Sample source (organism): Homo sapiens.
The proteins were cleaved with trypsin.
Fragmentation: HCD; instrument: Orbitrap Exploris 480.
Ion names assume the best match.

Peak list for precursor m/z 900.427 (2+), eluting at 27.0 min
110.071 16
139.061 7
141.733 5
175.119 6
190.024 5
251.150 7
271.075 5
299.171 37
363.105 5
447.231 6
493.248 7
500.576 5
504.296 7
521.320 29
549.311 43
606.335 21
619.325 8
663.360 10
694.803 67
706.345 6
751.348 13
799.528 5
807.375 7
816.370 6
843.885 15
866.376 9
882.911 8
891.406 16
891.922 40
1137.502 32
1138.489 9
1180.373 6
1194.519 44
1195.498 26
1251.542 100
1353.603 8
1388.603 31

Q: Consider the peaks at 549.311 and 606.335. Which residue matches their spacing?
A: Observed 57.024, residue mass 57.021, matched to glycine (G).

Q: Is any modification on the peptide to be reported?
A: The answer is yes: carbamidomethylation on C11.

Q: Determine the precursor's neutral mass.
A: Mass (neutral) 1798.839 Da, computed as (m/z − 1.00728) × 2.

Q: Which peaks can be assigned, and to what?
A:
175.119 → y1
447.231 → y4
619.325 → y6
706.345 → y7
866.376 → y8
1137.502 → y11
1194.519 → y12
1251.542 → y13
1388.603 → y14
694.803 → y14++
751.348 → y15++
843.885 → y17++
299.171 → b3
549.311 → b5
606.335 → b6
663.360 → b7
1353.603 → b14
521.320 → a5
891.406 → prec-H2O++
891.922 → prec-NH3++
251.150 → int. LH
110.071 → imm H

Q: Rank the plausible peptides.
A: LGQLHGGPSSC[Carbamidomethyl]SATGTNR
Posterior probability: 99%